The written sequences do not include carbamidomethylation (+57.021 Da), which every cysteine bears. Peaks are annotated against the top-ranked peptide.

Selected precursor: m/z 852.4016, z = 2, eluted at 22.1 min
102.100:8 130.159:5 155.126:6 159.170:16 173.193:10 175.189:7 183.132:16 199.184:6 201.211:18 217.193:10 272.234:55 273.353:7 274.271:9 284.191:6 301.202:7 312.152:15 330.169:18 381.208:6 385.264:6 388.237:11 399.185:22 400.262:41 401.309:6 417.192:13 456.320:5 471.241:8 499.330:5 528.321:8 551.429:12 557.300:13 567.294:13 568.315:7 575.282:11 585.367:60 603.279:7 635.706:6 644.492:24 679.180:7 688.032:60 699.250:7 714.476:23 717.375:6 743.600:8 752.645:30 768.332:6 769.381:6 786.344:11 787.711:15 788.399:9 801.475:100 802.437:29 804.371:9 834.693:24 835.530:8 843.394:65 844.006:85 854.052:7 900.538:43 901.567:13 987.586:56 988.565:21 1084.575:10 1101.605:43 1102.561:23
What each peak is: 528.321 y4; 568.315 y5-NH3; 843.394 p-H2O 2+
Match: EAESWNSVSEGKQPR (weak, 60%)

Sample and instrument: Experimental condition: run type: standard. Precursor fragmentation: HCD. Source: synthetic peptides.